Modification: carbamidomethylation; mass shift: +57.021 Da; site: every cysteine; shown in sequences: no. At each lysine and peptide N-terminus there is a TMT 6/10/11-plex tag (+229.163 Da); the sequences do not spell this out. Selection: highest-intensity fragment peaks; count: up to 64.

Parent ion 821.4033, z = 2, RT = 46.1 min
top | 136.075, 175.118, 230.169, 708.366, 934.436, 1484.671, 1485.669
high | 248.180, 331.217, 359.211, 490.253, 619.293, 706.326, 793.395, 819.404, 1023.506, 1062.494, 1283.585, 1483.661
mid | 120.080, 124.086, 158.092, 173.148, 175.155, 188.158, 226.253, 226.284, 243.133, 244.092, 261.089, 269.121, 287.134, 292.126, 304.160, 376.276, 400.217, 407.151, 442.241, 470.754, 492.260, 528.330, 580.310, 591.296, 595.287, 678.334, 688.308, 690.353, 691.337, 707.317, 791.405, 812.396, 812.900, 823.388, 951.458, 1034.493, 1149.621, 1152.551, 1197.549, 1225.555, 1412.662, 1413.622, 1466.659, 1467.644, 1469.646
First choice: EMESIDQYIER, confident
PTMs: only the fixed ones; Elemental formula: C67[13C]4H113N16[15N]O25S; Mass error: +0.1 ppm; Matched intensity: 70%; Bonds covered: 10 of 10; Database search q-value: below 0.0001; Neutral mass: 1640.792 Da; Order taken from the database: none
Annotation: Y immonium at 136.075 | y1-NH3 at 158.092 | y1 at 175.118 | whole tag at 230.169 | int IE at 243.133 | int DQ at 244.092 | int ME at 261.089 | y2-NH3 at 287.134 | int QY at 292.126 | y2 at 304.160 | a1 at 331.217 | b1 at 359.211 | y3-NH3 at 400.217 | b2 at 490.253 | y4 at 580.310 | a3 at 591.296 | b3 at 619.293 | a4 at 678.334 | b4-H2O at 688.308 | y5-H2O at 690.353 | y5-NH3 at 691.337 | b4 at 706.326 | y5 at 708.366 | p-H2O++ at 812.396 | p-H2O++ isotope at 812.900 | b5 at 819.404 | y6 at 823.388 | b6 at 934.436 | y8 at 1023.506 | a7 at 1034.493 | b7 at 1062.494 | y9 at 1152.551 | b8 at 1225.555 | y10 at 1283.585

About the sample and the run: Sample origin: Homo sapiens. The peptides come from proteins digested with trypsin. Instrument used: Orbitrap Fusion. Fragmentation used: HCD.